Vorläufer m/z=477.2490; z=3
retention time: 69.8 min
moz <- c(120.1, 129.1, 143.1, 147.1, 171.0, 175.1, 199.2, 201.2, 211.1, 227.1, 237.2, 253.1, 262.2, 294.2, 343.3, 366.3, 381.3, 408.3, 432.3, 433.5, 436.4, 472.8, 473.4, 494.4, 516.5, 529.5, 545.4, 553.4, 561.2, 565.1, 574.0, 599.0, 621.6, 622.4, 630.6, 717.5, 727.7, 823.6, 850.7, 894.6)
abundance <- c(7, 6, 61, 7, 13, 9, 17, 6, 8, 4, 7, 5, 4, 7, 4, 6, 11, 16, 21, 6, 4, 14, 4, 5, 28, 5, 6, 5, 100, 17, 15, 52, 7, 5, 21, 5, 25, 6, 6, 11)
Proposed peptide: GLLDHAEEAISFK
Reliability: very high
Could also be: -
Modifications: none | Mass error: +0.2 ppm | Measured neutral mass: 1428.725 Da
Fragment annotation: imm(F) (120.1), y1-H2O (129.1), a2 (143.1), y1 (147.1), b2 (171.0), y2 (294.2), y3 (381.3), y4 (494.4), y9^2 or b10-H2O^2 (516.5), y10^2 (574.0), y11^2 (630.6), y7 (823.6), y8 (894.6)

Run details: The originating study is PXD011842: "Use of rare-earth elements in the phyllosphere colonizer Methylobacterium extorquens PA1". Organism: Methylorubrum extorquens PA1. Sample conditions: strain: PA1; material: bacterial cells. The proteins had been digested by trypsin. Fragment spectra were generated by HCD and measured on Orbitrap Fusion. Expect fragment mass errors of up to 0.5 m/z.